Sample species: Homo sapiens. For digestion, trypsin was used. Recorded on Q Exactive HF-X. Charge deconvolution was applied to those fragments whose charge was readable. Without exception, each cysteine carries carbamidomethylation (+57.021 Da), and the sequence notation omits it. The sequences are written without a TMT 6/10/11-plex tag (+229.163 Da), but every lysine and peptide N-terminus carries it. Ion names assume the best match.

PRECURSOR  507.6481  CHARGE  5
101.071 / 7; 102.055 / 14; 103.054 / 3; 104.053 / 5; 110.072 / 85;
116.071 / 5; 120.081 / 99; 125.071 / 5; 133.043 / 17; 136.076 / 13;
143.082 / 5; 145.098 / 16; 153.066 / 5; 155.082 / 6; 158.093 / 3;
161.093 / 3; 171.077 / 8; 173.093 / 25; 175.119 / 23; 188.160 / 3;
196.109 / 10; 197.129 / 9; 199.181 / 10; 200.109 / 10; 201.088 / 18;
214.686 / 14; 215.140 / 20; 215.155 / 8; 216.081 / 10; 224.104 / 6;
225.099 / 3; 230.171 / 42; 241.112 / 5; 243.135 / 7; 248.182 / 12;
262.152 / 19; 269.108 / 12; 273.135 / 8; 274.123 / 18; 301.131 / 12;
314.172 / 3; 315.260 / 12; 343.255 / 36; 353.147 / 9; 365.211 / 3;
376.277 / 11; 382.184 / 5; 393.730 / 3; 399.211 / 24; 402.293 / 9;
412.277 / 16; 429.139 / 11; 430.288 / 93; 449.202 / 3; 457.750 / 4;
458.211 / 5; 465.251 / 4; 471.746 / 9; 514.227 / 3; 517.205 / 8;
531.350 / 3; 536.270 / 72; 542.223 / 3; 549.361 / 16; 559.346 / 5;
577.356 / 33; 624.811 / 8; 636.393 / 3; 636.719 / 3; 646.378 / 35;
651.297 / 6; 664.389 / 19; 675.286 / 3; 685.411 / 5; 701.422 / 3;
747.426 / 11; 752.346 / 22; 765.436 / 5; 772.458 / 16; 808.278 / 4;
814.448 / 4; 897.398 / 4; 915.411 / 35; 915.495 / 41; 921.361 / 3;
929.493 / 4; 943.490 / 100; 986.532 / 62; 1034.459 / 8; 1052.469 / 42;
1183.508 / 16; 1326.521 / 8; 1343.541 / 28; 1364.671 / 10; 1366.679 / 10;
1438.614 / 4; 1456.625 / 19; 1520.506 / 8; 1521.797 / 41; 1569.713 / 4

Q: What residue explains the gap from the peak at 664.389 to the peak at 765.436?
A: Gap 101.047: threonine (T), residue mass 101.048.

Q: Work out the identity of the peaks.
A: 175.12 is y(1)+; 262.15 is y(2)+; 399.21 is y(3)+; 200.11 is y(3)++; 536.27 is y(4)+; 651.30 is y(5)+; 752.35 is y(6)+; 915.41 is y(7)+; 458.21 is y(7)++; 1052.47 is y(8)+; 1183.51 is y(9)+; 1343.54 is y(10)+; 1456.63 is y(11)+; 1569.71 is y(12)+; 343.26 is b(1)+; 430.29 is b(2)+; 577.36 is b(3)+; 664.39 is b(4)+; 765.44 is b(5)+; 158.09 is y(1)-NH3+; 382.18 is y(3)-NH3+; 897.40 is y(7)-H2O+; 449.20 is y(7)-H2O++; 1034.46 is y(8)-H2O+; 1326.52 is y(10)-NH3+; 1438.61 is y(11)-H2O+; 412.28 is b(2)-H2O+; 559.35 is b(3)-H2O+; 646.38 is b(4)-H2O+; 747.43 is b(5)-H2O+; 315.26 is a(1)+; 402.29 is a(2)+; 549.36 is a(3)+; 636.39 is a(4)+; 145.10 is int(TA-CO); 155.08 is int(TA-H2O); 173.09 is int(TA); 201.09 is int(AE); 215.14 is int(EL-CO); 225.10 is int(HS); 241.11 is int(MH-CO); 243.14 is int(EL); 269.11 is int(MH); 273.14 is int(HY-CO); 274.12 is int(LC); 301.13 is int(HY); 314.17 is int(AEL); 429.14 is int(CMH); 517.21 is int(HYTD); 542.22 is int(LCMH); 102.06 is imm(E); 104.05 is imm(M); 110.07 is imm(H); 120.08 is imm(F); 133.04 is imm(C(cam)); 136.08 is imm(Y); 230.17 is tag ion

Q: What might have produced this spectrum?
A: LSFSTAELLCMHYTDHHSR
Assignment confidence: firm, 99%
Alternative assignments: none found

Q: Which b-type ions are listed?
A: b1, b2, b3, b4 and b5.